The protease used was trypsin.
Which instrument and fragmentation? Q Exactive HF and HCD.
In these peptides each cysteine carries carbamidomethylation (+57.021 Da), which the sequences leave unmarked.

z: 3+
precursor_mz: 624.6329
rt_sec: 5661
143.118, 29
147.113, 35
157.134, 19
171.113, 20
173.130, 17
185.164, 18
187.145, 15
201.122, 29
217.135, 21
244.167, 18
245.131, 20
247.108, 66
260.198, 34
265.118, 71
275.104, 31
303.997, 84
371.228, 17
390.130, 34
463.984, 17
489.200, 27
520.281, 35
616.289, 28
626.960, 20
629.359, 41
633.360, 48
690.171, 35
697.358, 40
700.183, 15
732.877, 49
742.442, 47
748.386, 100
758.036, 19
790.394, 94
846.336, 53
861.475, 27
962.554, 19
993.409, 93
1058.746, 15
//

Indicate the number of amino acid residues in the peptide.
16 amino acid residues.

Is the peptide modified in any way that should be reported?
The answer is no.

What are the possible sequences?
EYDAGRDGFIDLMELK, 0.99

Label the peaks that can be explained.
- 748.386: y6+
- 790.394: y14++
- 993.409: b9-H2O+
- 265.118: a2+
- 846.336: b8-H2O+
- 732.877: y13++
- 633.360: y5+
- 697.358: y12++
- 147.113: y1+
- 520.281: y4+
- 390.130: b3-H2O+
- 260.198: y2+
- 275.104: b2-H2O+
- 489.200: internal DLME
- 861.475: y7+
- 217.135: internal LM-CO
- 245.131: internal LM
- 371.228: y3-H2O+